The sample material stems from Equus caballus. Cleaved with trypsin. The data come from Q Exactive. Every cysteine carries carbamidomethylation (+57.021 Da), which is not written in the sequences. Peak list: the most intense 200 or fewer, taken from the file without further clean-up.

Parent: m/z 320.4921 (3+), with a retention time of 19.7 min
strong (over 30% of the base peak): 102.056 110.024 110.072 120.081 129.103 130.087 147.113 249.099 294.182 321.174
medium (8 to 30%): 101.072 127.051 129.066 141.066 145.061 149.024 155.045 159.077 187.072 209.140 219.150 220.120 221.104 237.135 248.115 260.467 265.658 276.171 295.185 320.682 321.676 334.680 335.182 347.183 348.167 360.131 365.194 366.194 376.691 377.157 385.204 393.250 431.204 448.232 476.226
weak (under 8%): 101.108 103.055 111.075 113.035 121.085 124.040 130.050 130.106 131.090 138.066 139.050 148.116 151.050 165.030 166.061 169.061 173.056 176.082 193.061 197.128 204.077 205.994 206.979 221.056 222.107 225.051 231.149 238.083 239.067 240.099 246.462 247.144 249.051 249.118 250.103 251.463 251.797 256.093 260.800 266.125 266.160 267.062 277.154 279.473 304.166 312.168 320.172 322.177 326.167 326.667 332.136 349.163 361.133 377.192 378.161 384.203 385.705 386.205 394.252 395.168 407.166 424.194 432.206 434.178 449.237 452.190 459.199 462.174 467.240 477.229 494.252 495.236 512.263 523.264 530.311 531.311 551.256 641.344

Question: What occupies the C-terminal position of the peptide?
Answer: Lysine, K.

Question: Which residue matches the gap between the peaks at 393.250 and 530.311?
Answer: Observed 137.061, residue mass 137.059, matched to histidine (H).

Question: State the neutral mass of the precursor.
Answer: The expression (m/z − 1.00728) × 3 evaluates to 958.454 Da.

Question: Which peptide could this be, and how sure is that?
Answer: DGEQHVFK, 0.99

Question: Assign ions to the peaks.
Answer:
101.07,immonium Q
101.11,immonium K
102.06,immonium E
110.07,immonium H
111.08,immonium H 13C
120.08,immonium F
121.09,immonium F 13C
129.10,y(1)-H2O
130.09,y(1)-NH3
130.11,y(1)-H2O 13C
131.09,y(1)-NH3 13C
145.06,a(2)
147.11,y(1)
148.12,y(1) 13C
155.05,b(2)-H2O
173.06,b(2)
197.13,y(3)²⁺
265.66,y(4)²⁺
266.16,y(4)²⁺ 13C
276.17,y(2)-H2O
277.15,y(2)-NH3
294.18,y(2)
295.19,y(2) 13C
365.19,internal-QHV
377.16,internal-EQH-H2O
378.16,internal-EQH-H2O 13C
384.20,internal-HVF
385.20,y(6)-H2O²⁺
385.71,y(6)-H2O²⁺ 13C
386.21,y(6)-H2O²⁺ 13C2
393.25,y(3)
394.25,y(3) 13C
395.17,internal-EQH
452.19,internal-GEQH
512.26,internal-QHVF
530.31,y(4)
531.31,y(4) 13C
641.34,y(5)-NH3

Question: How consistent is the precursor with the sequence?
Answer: Calculated m/z: 320.4909; error: +3.8 ppm.

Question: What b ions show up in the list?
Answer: b2.

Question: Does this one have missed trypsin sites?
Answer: It has none.